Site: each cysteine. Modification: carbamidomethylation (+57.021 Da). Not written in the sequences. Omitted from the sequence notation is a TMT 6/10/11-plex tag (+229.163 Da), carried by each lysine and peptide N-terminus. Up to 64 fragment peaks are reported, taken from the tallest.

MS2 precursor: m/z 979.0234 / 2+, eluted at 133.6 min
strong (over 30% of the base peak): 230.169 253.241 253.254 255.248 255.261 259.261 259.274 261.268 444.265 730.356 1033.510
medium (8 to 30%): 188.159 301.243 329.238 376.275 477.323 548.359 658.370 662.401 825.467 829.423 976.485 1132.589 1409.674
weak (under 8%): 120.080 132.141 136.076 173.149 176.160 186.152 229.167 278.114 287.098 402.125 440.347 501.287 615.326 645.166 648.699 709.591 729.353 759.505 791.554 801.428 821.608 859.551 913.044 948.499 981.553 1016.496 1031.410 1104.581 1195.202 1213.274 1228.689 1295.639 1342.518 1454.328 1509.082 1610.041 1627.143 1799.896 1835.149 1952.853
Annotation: {"376.275": "y1", "477.323": "y2", "548.359": "y3", "662.401": "y4", "825.467": "y5", "981.553": "y7", "329.238": "b1", "444.265": "b2", "501.287": "b3", "615.326": "b4", "730.356": "b5", "829.423": "b6", "976.485": "b7", "1033.510": "b8", "1132.589": "b9", "1295.639": "b10", "1409.674": "b11", "1016.496": "b8-NH3", "301.243": "a1", "801.428": "a6", "948.499": "a7", "1104.581": "a9", "287.098": "int DGN", "402.125": "int DGND", "120.080": "imm. F", "136.076": "imm. Y", "230.169": "intact tag"}
Peptide: VDGNDVFGVYNATK 99%
Modifications: only the fixed ones | Chemical formula: C82[13C]8H139N19[15N]2O27 | Monoisotopic mass: 1956.0358 Da | Error: -1.8 ppm | Backbone bonds with an ion: 13 of 13 | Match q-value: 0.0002 | From protein: 2-oxoisovalerate dehydrogenase subunit alpha (MGAL_10B037925, A0A8B6FVV4) | Neutral mass: 1956.032 Da | Residues the ladder does not order: none

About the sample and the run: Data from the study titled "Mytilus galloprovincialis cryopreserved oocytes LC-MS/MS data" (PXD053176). Source species: Mytilus galloprovincialis. Digestion protease: trypsin. The peptides were measured on LTQ Orbitrap Elite.